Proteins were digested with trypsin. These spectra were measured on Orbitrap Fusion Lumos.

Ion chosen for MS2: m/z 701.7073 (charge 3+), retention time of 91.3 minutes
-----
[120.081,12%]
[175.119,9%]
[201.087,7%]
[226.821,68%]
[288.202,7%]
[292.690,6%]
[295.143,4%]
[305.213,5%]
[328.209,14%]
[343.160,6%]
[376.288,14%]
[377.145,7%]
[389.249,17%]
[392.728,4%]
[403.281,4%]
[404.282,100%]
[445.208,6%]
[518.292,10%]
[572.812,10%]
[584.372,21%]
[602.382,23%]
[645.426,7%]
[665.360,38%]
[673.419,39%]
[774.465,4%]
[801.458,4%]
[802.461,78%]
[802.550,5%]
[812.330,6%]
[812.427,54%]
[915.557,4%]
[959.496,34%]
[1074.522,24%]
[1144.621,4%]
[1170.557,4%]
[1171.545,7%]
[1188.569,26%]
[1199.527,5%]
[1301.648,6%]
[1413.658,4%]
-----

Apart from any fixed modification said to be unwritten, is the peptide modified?
Yes, record a TMTpro tag on the N-terminus.

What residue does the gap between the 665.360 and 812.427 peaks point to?
The two peaks differ by 147.067; this matches phenylalanine (F), residue mass 147.068.

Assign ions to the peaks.
175.119 y1 +R; 288.202 y2 +I; 389.249 y3 +T; 518.292 y4 +E; 665.360 y5 +F; 812.427 y6 +F; 959.496 y7 +F; 1074.522 y8 +D; 1188.569 y9 +N; 1301.648 y10 +L; 404.282 b1 +(+304.21)-V; 602.382 b3 +PT; 673.419 b4 +A; 802.461 b5 +E; 1144.621 b8 +LND; 1170.557 y9-H2O; 1171.545 y9-NH3; 1413.658 y11-NH3; 584.372 b3-H2O; 376.288 a1; 645.426 a4; 774.465 a5; 201.087 internal AE; 295.143 internal FF; 343.160 internal LND; 377.145 internal NDF; 120.081 immonium F; 305.213 whole tag

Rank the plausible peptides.
(+304.21)-VPTAELNDFFFETIR
Confidence: high
Alternative assignments: n/a

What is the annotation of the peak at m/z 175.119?
The ion observed at m/z 175.119 is y1. It represents the last residue (R), charge 1+.

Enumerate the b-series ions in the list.
b1, b3, b4, b5 and b8.

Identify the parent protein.
GTPase Der (engA, Q6MLR3), residues 360 to 374.

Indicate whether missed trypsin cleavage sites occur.
No site was missed.